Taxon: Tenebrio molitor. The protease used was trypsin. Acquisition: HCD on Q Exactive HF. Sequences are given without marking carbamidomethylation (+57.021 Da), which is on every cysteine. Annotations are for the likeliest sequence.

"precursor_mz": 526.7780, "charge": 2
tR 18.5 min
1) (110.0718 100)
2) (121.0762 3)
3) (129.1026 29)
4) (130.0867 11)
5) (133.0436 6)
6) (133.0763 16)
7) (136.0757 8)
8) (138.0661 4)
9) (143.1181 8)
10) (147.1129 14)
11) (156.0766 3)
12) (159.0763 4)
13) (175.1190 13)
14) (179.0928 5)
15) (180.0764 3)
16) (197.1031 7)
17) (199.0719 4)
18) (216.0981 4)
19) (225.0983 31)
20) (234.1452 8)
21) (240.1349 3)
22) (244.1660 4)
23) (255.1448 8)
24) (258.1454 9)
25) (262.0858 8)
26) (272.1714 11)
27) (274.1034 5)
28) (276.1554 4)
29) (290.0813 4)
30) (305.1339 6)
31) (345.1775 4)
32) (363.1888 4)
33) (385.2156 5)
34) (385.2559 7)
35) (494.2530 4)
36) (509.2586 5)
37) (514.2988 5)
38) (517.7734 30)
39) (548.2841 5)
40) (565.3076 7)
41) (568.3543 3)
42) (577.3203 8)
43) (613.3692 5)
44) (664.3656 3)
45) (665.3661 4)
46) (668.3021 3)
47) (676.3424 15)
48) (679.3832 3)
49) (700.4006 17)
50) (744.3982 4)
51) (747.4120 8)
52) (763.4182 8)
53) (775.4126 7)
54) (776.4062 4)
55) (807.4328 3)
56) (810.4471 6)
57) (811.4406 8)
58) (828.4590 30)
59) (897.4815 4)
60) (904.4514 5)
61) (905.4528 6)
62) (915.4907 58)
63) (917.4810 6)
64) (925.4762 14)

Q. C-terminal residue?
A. Residue: arginine (R).

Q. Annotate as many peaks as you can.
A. 175.1190 [y(1)], 272.1714 [y(2)], 385.2559 [y(3)], 514.2988 [y(4)], 613.3692 [y(5)], 700.4006 [y(6)], 828.4590 [y(7)], 915.4907 [y(8)], 225.0983 [b(2)], 668.3021 [b(6)], 255.1448 [y(2)-NH3], 810.4471 [y(7)-H2O], 897.4815 [y(8)-H2O], 197.1031 [a(2)], 517.7734 [p-H2O^2], 216.0981 [int(SQ)], 110.0718 [immonium H]

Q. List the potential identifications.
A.
1. HSQSVEIPR | 99%

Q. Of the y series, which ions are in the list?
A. y1, y2, y3, y4, y5, y6, y7 and y8.

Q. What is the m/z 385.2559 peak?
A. The ion at m/z 385.2559 is y(3), corresponding to the last 3 residues (IPR), charge 1+.

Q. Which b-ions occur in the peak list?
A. b2 and b6.

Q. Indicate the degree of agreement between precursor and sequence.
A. Calculated m/z 526.7778 implies an error of +0.4 ppm.